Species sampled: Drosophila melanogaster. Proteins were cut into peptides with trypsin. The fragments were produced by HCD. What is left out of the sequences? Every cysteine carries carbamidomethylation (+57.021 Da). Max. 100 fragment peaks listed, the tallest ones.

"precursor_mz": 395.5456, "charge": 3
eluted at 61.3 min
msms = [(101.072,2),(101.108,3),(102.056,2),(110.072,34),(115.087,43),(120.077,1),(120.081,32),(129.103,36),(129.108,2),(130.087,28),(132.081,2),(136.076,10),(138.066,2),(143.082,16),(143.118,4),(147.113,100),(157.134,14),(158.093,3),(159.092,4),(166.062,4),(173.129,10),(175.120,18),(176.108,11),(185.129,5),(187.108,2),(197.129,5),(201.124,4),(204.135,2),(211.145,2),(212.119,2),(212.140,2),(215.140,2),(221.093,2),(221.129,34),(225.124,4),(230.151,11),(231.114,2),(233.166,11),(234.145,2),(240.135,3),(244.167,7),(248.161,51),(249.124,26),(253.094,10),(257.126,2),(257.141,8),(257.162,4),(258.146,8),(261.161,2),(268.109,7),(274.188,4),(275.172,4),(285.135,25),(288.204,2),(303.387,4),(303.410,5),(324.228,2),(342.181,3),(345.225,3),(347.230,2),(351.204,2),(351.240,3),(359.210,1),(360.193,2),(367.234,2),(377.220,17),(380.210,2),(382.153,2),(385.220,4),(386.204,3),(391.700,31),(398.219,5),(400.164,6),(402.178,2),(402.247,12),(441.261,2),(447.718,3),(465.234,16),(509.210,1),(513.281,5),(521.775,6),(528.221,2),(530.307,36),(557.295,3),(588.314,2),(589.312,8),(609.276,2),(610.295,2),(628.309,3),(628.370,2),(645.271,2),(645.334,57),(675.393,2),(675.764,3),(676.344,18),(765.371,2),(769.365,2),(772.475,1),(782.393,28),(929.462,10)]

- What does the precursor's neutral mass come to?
  1183.615 Da, where the mass equals 3 times (m/z − 1.00728).

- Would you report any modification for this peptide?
  No modification to report.

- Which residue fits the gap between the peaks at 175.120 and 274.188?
  The gap is 99.068, which matches valine (V), residue mass 99.068.

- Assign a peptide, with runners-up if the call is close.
  1. AAIFHDQGAVR, 99%

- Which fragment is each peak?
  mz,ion
645.334,y6
115.087,a2
530.307,y5
110.072,Imm-H
120.081,Imm-F
391.700,y7^2
782.393,y7
175.120,y1
465.234,y8^2
143.082,b2
402.247,y4
929.462,y8
257.141,y5-NH3^2
400.164,int(FHD)
521.775,y9^2
513.281,y5-NH3
398.219,int(IFH)
257.162,y2-NH3
385.220,b4-H2O
274.188,y2
345.225,y3
158.093,y1-NH3
557.295,y10^2
628.309,y6-NH3
257.126,int(QGA)
101.072,Imm-Q
528.221,int(FHDQ)
765.371,b7-H2O

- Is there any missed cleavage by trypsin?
  No, none.

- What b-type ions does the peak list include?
  b2.

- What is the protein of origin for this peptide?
  von Willebrand factor A domain-containing protein 8 (c12.2, M9PHH0), residues 162 to 172.

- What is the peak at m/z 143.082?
  m/z 143.082 represents b2, namely the first 2 residues (AA), charge 1+.